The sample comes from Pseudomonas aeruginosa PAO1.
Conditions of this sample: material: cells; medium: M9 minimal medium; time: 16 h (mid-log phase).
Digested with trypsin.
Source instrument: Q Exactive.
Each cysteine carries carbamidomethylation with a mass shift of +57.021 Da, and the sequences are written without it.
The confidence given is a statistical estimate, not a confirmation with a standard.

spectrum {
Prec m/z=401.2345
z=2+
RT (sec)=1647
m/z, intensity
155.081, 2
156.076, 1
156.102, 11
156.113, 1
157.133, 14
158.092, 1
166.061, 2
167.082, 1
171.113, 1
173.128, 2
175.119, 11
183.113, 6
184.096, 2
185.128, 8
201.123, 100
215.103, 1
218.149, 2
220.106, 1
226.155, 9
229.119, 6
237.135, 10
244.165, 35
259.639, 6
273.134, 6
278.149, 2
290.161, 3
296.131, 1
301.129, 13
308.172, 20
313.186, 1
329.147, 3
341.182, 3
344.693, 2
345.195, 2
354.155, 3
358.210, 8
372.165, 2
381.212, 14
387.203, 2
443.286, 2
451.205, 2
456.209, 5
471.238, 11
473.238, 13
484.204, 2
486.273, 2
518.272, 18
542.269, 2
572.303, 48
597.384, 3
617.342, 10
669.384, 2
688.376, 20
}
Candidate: IAVHYAK (95%)
Formula: C38H60N10O9 | Mass error: -0.0 ppm | Share of listed intensity explained: 56% | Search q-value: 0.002 | Protein match: Protein translocase subunit SecY (secY, Q9HWF5) | Residues: 239-245 | Protein's organism: Pseudomonas aeruginosa | Neutral mass: 800.454 Da | Order not shown by the fragments: A6-K7
Interpreted peaks: 218.149 y2 | 381.212 y3 | 518.272 y4 | 259.639 y4^2 | 617.342 y5 | 688.376 y6 | 344.693 y6^2 | 185.128 b2 | 201.123 y2-17 | 157.133 a2 | 171.113 int AV | 237.135 int VH | 273.134 int HY-28 | 301.129 int HY | 308.172 int AVH | 372.165 int HYA | 471.238 int AVHY